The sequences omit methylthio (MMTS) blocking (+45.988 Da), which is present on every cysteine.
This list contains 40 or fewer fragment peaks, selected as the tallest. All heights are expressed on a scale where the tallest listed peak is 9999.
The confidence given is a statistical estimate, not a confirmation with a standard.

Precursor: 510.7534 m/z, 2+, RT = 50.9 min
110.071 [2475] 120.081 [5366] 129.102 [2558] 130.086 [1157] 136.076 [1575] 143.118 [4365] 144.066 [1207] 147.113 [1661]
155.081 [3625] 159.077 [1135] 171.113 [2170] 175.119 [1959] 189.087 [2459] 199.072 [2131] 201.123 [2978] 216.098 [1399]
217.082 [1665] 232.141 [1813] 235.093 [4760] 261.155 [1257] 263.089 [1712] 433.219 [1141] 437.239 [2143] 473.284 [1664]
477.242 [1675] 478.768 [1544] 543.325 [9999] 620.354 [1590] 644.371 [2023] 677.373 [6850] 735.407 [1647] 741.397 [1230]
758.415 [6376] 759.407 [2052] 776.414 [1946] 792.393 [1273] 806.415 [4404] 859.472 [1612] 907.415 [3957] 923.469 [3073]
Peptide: LCNTPLASR (confidence 0.99)
Elemental formula: C41H73N13O13S2
Calculated monoisotopic mass: 1019.4892 Da
Precursor mass error: +3.0 ppm
Matched intensity: 29%
Bonds covered: 5 of 8
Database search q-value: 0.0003
Observed mass: 1019.492 Da
Identified fragments: {"y1": 175.119, "y5": 543.325, "y6": 644.371, "y7": 758.415, "y8": 907.415, "b2": 263.089, "a2": 235.093}
Likely interfering peptide: DTEGFQIGR (2+), giving b2 217.082, y2 232.141, y4 473.284, y5 620.354, y6 677.373, y7 806.415

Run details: The sample was taken from Rattus norvegicus. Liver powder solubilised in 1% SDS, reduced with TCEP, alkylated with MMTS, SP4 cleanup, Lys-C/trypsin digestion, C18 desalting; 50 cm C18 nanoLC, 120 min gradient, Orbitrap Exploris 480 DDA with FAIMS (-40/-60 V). Recorded for this sample: strain: BXH6 recombinant inbred; material: liver; genotype: wild type. Digestion was done with trypsin. Acquisition details: instrument Orbitrap Exploris 480, fragmentation HCD.